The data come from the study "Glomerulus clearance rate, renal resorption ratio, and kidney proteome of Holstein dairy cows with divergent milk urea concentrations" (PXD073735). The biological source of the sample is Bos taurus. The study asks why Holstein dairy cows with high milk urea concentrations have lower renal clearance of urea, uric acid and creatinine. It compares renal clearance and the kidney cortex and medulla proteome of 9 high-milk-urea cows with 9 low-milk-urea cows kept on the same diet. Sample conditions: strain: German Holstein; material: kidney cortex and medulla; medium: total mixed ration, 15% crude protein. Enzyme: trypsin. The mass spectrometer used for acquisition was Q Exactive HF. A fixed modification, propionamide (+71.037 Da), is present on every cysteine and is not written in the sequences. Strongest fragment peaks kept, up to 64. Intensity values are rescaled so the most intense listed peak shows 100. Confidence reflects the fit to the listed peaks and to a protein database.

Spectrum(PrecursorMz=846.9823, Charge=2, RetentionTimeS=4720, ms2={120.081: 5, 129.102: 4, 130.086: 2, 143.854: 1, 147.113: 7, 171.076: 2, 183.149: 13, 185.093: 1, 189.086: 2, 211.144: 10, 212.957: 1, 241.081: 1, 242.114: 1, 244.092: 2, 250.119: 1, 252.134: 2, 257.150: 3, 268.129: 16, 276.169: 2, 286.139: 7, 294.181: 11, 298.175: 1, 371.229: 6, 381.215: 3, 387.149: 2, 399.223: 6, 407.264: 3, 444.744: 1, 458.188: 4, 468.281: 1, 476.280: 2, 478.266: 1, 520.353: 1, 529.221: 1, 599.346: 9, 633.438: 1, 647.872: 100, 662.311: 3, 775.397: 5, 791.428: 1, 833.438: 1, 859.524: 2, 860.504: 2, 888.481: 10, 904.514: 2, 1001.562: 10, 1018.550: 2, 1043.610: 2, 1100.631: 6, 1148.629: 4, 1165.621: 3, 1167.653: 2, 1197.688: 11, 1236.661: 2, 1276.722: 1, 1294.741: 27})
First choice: TSPLPPGPSPEIIIFK (very strong)
Modifications: none; Mass error: +0.1 ppm; Bond coverage: 12 of 15; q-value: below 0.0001; From protein: Prostaglandin reductase 1 (PTGR1, F1N2W0); Organism: Bos taurus; Precursor neutral mass: 1691.950 Da; Order not shown by the fragments: T1-S2, P8-S9, P10-E11
Marked peaks: 147.113 [y1]; 294.181 [y2]; 407.264 [y3]; 520.353 [y4]; 633.438 [y5]; 859.524 [y7]; 1043.610 [y9]; 1100.631 [y10]; 1197.688 [y11]; 599.346 [y11++]; 1294.741 [y12]; 647.872 [y12++]; 189.086 [b2]; 286.139 [b3]; 399.223 [b4]; 129.102 [y1-H2O]; 130.086 [y1-NH3]; 276.169 [y2-H2O]; 1276.722 [y12-H2O]; 171.076 [b2-H2O]; 268.129 [b3-H2O]; 381.215 [b4-H2O]; 478.266 [b5-H2O]; 371.229 [a4]; 183.149 [int PL-CO]; 185.093 [int SP]; 211.144 [int PL]; 242.114 [int GPS]; 252.134 [int PPG]; 298.175 [int SPL]; 120.081 [immonium F]